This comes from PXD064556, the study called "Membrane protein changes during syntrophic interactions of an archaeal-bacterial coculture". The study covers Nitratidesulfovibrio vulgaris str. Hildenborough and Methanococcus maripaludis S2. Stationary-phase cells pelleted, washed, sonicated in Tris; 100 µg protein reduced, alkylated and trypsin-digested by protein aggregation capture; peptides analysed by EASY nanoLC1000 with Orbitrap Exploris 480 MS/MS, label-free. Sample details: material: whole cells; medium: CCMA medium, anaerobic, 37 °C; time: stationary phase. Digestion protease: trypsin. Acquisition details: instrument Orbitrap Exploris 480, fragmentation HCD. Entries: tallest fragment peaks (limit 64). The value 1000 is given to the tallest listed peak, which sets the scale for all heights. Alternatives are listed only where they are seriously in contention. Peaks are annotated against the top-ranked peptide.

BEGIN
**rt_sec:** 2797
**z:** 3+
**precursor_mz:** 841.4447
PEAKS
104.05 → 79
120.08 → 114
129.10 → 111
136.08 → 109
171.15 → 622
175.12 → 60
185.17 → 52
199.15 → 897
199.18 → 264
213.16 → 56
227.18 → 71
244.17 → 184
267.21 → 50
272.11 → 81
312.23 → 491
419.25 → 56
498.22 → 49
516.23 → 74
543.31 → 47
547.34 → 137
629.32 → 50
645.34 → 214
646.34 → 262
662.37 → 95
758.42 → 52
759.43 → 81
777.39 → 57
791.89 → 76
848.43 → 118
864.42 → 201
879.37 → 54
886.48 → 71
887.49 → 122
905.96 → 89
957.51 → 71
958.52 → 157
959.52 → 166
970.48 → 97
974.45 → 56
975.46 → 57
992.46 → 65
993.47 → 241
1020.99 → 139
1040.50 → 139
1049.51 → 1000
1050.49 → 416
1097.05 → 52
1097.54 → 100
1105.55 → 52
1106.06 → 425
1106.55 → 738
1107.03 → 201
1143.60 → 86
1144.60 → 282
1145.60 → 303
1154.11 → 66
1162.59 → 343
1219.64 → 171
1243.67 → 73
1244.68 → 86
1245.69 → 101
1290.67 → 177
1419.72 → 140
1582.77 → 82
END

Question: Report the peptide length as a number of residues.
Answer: Peptide length = 22 residues.

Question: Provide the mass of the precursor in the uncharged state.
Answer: The value is 2521.312 Da, the product of (m/z − 1.00728) and 3.

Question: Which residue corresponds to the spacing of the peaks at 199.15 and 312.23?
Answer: The gap amounts to 113.08; the matching residue is leucine or isoleucine (L/I) at residue mass 113.08.

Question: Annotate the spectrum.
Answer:
y2 +PK	244.17
y4 +RF	547.34
y5 +D	662.37
y6 +D	777.39
y7 +S	864.42
y8 +E	993.47
y9 +L	1106.55
y10 +L	1219.64
y11 +A	1290.67
y12 +E	1419.72
y13 +Y	1582.77
y13++	791.89
y14++ +L	848.43
y15++ +D	905.96
y16++ +E	970.48
y17++ +T	1020.99
y18++ +G	1049.51
y19++ +I	1106.06
y20++ +L	1162.59
b2 +VV	199.15
b3 +L	312.23
y1-H2O	129.10
y5-NH3	645.34
y8-H2O	975.46
y18-H2O++	1040.50
y19-H2O++	1097.05
y19-NH3++	1097.54
a2	171.15
int VL-CO	185.17
int LI-CO	199.18
int VL	213.16
int LI	227.18
F immonium	120.08
Y immonium	136.08

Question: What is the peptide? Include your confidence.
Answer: VVLIGTEDLYEALLESDDRFPK (prob. 99%)

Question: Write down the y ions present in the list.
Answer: y2, y4, y5, y6, y7, y8, y9, y10, y11, y12, y13, y14, y15, y16, y17, y18, y19 and y20.

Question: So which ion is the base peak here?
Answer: The m/z 1049.51 peak is y18++, meaning the last 18 residues (GTEDLYEALLESDDRFPK), charge 2+.

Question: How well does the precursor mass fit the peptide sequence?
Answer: The computed m/z is 841.4390; the error is therefore +6.8 ppm.

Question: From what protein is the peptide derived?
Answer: endopeptidase La (DVU_1893, Q72AU7, Nitratidesulfovibrio vulgaris), residues 427 to 448.